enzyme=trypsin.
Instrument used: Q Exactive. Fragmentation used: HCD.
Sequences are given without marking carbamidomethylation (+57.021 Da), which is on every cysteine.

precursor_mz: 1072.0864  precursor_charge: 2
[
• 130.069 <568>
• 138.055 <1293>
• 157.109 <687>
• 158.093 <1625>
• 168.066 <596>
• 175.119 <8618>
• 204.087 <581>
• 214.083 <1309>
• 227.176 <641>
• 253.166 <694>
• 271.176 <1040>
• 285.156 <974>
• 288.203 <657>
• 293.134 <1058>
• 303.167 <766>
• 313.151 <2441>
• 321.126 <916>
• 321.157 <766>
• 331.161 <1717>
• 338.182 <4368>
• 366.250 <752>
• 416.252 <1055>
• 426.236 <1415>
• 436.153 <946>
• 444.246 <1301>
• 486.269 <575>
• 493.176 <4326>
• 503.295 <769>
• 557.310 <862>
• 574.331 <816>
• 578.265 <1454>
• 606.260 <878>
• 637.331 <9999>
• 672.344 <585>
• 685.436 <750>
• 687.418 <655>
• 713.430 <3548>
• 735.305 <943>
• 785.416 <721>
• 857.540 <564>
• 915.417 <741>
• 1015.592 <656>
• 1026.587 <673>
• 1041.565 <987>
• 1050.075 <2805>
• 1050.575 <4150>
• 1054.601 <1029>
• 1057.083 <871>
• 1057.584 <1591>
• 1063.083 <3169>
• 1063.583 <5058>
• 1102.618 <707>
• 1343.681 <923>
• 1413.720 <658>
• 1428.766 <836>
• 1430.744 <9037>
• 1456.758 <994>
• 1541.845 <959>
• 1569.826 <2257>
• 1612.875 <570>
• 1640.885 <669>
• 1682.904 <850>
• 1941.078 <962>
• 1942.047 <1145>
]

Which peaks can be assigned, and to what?
y1-H2O+ (157.109) | y1-NH3+ (158.093) | y1+ (175.119) | b3-H2O+ (214.083) | int LL (227.176) | y2-NH3+ (271.176) | y2+ (288.203) | a4+ (303.167) | b4-H2O+ (313.151) | b4+ (331.161) | a5+ (416.252) | b5-H2O+ (426.236) | b5+ (444.246) | y5-NH3+ (486.269) | y5+ (503.295) | y6-NH3+ (557.310) | y6+ (574.331) | b14++ (672.344) | a7+ (685.436) | y7+ (687.418) | b7+ (713.430) | y11+ (1015.592) | precursor-H2O++ (1063.083) | precursor-NH3++ (1063.583) | y12+ (1102.618) | b14+ (1343.681) | y15-NH3+ (1413.720) | a15+ (1428.766) | y15+ (1430.744) | b15+ (1456.758) | b17+ (1640.885) | y17-NH3+ (1682.904)

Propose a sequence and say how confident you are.
GSSVLLRPACSGTGIIAGGTIR, near certain